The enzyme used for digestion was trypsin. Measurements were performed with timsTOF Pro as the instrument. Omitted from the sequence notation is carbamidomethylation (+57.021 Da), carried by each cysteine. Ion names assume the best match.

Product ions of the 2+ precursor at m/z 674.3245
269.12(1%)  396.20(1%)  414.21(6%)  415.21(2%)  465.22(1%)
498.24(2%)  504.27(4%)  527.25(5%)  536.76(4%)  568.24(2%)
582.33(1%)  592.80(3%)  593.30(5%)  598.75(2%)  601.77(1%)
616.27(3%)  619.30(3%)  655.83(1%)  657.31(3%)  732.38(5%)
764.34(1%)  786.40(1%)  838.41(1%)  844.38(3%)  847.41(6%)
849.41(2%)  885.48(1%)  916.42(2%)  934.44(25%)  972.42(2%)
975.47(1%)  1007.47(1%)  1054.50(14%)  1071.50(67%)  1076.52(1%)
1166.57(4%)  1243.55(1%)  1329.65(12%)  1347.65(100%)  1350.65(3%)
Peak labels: {"504.27": "y4", "619.30": "y5 +D", "732.38": "y6 +I", "847.41": "y7 +D", "934.44": "y8 +S", "1071.50": "y9 +H", "592.80": "y10++ +L", "414.21": "b3 +YLH", "616.27": "b5 +SD", "844.38": "b7 +ID", "527.25": "y9-H2O++", "1166.57": "y10-H2O", "396.20": "b3-H2O", "1347.65": "parent"}
Proposed sequence: YLHSDIDTVER
ID confidence: 99%
Could also be: none found
Elemental formula: C58H90N16O21
Calculated mass: 1346.6466 Da
Precursor error: -9.0 ppm
Bond coverage: 7 of 10
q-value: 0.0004
Precursor neutral mass: 1346.634 Da